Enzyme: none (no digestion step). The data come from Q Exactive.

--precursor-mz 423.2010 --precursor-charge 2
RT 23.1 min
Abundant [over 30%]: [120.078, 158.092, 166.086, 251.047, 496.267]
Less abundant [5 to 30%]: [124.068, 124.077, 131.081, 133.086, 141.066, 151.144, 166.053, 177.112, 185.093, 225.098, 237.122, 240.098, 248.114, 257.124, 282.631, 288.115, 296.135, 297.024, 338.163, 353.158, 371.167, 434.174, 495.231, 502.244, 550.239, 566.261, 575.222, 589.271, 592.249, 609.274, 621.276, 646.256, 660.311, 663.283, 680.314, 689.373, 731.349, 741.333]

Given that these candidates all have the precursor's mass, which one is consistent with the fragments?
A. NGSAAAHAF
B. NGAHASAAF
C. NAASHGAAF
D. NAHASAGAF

Best fit: C
b and y ions matched to peaks: 5 for A, 5 for B, 9 for C and 6 for D.

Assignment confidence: 99%
Ions assigned: 166.086 (y1), 158.092 (a2), 609.274 (b7), 731.349 (y8), 660.311 (y7), 680.314 (b8), 353.158 (ASHG internal), 296.135 (b7-H2O²⁺), 592.249 (b7-NH3), 502.244 (y5), 663.283 (b8-NH3), 589.271 (y6), 257.124 (b3), 237.122 (y2), 240.098 (b3-NH3)